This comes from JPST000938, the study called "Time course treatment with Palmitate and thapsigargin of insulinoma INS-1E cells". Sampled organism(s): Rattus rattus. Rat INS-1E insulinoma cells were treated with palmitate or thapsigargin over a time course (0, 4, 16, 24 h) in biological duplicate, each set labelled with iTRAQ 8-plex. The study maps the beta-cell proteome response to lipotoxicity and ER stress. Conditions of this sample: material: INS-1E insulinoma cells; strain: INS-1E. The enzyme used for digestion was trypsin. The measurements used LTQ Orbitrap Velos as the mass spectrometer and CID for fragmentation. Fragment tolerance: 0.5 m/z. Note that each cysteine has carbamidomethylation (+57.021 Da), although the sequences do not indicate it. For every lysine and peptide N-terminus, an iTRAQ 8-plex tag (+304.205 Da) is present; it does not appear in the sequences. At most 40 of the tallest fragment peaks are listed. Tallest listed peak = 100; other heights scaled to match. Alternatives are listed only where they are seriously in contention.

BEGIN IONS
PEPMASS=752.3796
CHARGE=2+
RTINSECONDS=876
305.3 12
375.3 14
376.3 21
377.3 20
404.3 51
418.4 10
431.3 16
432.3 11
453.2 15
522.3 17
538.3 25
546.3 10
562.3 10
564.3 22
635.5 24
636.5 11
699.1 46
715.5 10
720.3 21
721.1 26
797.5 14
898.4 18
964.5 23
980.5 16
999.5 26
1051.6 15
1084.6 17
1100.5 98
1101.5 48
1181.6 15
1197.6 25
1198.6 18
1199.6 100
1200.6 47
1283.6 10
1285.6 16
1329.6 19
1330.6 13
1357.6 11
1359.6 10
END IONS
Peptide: VTTTSQEYDR [0.99]
Elemental formula: C56[13C]7H102N17[15N]O24 | Mass error: -4.9 ppm | Intensity explained: 42% | Backbone bonds with an ion: 6 of 9 | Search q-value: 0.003 | Source protein: Cyclin-G-associated kinase (Gak, P97874) | Residues: 606-615 | Order not shown by the fragments: S5-E7, Y8-D9
Peak identities:
y9 1100.5
b1 404.3
y9 isotope 1101.5
y8 999.5
b8-17 1197.6
y4-18 564.3
a1 376.3
b9 1329.6
y7 898.4
b8-17 isotope 1198.6
y3 453.2
b7 1051.6
y6 797.5
b9 isotope 1330.6